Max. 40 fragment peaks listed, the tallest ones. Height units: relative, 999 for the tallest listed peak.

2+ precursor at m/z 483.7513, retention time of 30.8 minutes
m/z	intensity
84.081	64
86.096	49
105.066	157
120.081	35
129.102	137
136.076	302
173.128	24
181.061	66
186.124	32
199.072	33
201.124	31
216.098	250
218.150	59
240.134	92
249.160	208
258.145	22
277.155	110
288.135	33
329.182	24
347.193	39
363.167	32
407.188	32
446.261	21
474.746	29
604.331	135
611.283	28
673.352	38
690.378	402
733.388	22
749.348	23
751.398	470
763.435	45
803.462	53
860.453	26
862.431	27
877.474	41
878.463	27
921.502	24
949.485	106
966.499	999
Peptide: SQFGTVEKA (0.99)
Mass error: +6.4 ppm
Cleavages seen: 5 of 8
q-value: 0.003
Protein match: Heterogeneous nuclear ribonucleoprotein A0 (HNRNPA0, Q13151)
Location: 119-127
Residues the ladder does not order: S1-Q2, G4-T5, K8-A9
Fragment ions:
* 218.150 = y2
* 347.193 = y3
* 446.261 = y4
* 604.331 = y6
* 751.398 = y7
* 216.098 = b2
* 363.167 = b3
* 749.348 = b7
* 201.124 = y2-NH3
* 329.182 = y3-H2O
* 733.388 = y7-H2O
* 862.431 = y8-NH3
* 199.072 = b2-NH3
* 474.746 = precursor-H2O^2+
* 240.134 = int GTV-H2O
* 258.145 = int GTV
* 84.081 = Imm-K-NH3
* 120.081 = Imm-F
Probably co-isolated: YLGKTVTNA, 2+, precursor 483.77. Ions: b2 277.155, y7 690.378, b7 763.435, y8 803.462, b8 877.474

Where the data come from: Material from Homo sapiens was analysed. Sample details: run type: fraction series; strain: SK-N-MC expressing HLA-A*02:01; material: cells; health: Ewing sarcoma; treatment: untreated; extract: HLA class I peptides (bb7.2 immunoprecipitation); fraction: 1. Measurement was carried out with no protease digestion. The spectra were recorded on Orbitrap Fusion.